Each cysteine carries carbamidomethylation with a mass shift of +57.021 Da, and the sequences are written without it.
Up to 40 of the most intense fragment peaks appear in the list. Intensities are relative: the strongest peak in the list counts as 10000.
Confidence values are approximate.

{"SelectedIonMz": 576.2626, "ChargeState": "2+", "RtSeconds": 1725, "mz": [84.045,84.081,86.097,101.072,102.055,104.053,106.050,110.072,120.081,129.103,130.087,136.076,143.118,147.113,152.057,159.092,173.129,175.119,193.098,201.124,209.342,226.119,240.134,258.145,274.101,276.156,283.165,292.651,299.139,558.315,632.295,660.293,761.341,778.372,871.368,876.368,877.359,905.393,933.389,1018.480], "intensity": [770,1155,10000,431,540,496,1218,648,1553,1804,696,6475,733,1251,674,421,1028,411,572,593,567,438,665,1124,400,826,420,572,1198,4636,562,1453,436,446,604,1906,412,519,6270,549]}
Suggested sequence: ARDWMTDGIS
Probability correct: 0.99
Next best: n/a
Monoisotopic mass: 1150.5077 Da; Precursor mass error: +2.6 ppm; Bond coverage: 5 of 9; Order taken from the database: A1-M5
Peak assignments: {"86.097": "Imm-L/I", "104.053": "Imm-M", "106.050": "y1", "159.092": "Imm-W", "201.124": "y2-H2O", "258.145": "y3-H2O", "274.101": "TDG internal", "276.156": "y3", "632.295": "a5", "660.293": "b5", "761.341": "b6", "876.368": "b7", "905.393": "a8", "933.389": "b8"}

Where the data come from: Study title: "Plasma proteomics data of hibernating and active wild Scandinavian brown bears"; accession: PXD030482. Material from Ursus arctos arctos was analysed. Recorded for this sample: material: blood plasma (EDTA); extract: 50K MWCO filter permeate. Proteins were proteolysed with trypsin. Instrument: Q Exactive HF; fragmentation: HCD.